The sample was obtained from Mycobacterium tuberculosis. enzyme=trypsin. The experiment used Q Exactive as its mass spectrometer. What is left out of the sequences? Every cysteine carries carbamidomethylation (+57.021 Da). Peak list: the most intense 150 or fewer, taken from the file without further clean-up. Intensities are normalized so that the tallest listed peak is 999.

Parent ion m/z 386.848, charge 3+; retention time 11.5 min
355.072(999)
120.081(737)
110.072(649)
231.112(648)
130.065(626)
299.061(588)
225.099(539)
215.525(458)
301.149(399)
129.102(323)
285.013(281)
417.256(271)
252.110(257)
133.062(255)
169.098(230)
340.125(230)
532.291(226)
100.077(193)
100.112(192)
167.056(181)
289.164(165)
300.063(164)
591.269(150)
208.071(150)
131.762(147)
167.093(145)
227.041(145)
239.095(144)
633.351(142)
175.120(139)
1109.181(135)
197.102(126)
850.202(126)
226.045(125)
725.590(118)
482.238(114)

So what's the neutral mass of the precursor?
1157.522 Da, i.e. (m/z − 1.00728) × 3.

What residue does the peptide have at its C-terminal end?
Lysine, i.e. K.

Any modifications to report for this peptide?
Nope.

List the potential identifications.
SHDWTDNRK (0.98)

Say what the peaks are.
Imm-H: 110.07
y1-H2O: 129.10
a2: 197.10
b2: 225.10
b3: 340.13
y3: 417.26
y4: 532.29

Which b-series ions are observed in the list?
b2 and b3.

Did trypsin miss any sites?
The missed-cleavage count is 1, with no cut after R8.

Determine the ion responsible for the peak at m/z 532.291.
For m/z 532.291, the assignment is y4: the last 4 residues (DNRK), charge 1+.

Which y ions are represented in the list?
y3 and y4.